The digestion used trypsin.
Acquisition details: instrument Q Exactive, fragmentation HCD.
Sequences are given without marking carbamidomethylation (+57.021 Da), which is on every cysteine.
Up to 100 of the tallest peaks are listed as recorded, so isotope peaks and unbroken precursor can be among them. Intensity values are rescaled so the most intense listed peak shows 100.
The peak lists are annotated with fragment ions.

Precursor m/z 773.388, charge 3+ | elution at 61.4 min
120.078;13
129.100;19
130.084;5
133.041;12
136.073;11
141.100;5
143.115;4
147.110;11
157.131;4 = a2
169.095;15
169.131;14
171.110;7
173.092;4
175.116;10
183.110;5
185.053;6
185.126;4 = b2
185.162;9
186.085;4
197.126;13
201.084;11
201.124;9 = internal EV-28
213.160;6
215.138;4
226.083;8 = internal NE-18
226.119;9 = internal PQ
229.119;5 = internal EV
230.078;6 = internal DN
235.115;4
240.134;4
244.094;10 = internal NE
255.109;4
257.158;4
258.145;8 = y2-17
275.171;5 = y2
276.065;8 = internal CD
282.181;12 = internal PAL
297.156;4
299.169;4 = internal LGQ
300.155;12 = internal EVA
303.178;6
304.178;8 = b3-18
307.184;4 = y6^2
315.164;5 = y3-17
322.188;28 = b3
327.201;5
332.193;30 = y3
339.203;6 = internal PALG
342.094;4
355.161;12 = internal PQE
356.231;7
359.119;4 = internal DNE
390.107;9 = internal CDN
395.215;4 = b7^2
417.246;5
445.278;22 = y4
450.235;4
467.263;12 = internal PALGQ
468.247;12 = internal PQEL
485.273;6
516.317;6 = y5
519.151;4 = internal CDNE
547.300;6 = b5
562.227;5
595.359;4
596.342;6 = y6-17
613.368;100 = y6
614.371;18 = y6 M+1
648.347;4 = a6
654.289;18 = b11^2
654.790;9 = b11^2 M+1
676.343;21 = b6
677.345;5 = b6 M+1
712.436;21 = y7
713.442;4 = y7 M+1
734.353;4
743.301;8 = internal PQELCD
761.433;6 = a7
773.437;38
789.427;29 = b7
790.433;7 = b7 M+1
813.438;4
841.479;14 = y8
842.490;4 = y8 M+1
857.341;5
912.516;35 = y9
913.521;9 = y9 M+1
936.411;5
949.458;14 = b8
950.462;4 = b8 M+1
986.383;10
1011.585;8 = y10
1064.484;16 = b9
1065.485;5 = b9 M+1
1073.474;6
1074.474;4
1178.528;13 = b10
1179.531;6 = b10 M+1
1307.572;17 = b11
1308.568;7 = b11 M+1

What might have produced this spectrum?
- ALHPQELCDNEVAEVPALGQK (0.99)

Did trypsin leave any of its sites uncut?
None present.